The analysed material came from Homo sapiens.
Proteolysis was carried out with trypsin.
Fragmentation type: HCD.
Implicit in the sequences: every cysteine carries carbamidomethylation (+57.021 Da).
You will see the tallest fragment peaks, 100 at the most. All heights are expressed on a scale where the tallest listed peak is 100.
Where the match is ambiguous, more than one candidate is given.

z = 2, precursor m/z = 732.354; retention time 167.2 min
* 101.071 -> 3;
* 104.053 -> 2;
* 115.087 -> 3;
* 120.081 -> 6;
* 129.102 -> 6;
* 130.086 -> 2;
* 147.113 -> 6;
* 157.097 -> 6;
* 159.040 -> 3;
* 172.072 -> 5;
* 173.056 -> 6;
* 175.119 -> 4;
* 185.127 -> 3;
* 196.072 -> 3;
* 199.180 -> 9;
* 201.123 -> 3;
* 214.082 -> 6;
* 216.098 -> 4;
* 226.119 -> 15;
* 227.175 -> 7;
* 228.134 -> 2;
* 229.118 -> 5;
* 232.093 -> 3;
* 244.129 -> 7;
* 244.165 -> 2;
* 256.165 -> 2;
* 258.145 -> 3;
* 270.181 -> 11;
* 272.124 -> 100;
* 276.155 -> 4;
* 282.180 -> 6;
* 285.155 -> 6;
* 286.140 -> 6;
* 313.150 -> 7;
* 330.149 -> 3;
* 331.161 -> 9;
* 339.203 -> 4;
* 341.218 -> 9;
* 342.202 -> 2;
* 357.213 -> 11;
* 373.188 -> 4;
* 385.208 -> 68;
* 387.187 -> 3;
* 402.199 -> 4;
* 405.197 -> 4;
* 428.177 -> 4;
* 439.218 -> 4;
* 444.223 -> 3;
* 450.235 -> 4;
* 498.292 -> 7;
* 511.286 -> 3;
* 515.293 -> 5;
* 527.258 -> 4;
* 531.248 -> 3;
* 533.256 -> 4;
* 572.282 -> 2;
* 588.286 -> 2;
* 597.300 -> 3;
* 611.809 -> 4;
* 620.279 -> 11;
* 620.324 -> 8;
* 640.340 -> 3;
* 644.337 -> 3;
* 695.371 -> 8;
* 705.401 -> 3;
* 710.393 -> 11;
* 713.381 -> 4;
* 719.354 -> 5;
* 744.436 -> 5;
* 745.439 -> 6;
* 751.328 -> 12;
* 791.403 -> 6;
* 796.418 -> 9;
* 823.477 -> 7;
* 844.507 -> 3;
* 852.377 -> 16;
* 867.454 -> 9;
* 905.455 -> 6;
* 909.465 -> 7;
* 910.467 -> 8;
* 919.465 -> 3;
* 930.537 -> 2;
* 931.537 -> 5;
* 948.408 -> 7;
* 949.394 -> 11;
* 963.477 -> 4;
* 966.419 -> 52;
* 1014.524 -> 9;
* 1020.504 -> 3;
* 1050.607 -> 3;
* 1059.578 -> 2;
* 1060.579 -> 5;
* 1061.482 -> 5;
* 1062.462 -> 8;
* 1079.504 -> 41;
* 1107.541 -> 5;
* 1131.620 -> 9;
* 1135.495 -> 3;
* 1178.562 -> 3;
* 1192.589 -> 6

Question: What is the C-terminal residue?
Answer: That is lysine (K).

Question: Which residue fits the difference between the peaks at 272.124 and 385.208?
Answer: The gap equals 113.084 and corresponds to leucine or isoleucine (L/I), which has a residue mass of 113.084.

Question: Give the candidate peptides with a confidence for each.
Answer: (carb)-DLLLNTMSQEEK
ID confidence: almost certain

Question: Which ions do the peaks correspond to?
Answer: 147.113 -> y1+, 276.155 -> y2+, 405.197 -> y3+, 533.256 -> y4+, 751.328 -> y6+, 852.377 -> y7+, 966.419 -> y8+, 1079.504 -> y9+, 1192.589 -> y10+, 159.040 -> b1+, 272.124 -> b2+, 385.208 -> b3+, 498.292 -> b4+, 713.381 -> b6+, 129.102 -> y1-H2O+, 130.086 -> y1-NH3+, 258.145 -> y2-H2O+, 387.187 -> y3-H2O+, 948.408 -> y8-H2O+, 949.394 -> y8-NH3+, 531.248 -> y9-H2O++, 588.286 -> y10-NH3++, 644.337 -> y11-H2O++, 695.371 -> b6-H2O+, 244.129 -> a2+, 357.213 -> a3+, 199.180 -> int LL-CO, 216.098 -> int NT, 227.175 -> int LL, 228.134 -> int LN, 341.218 -> int LLN, 101.071 -> immonium Q, 104.053 -> immonium M

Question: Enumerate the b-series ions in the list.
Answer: b1, b2, b3, b4 and b6.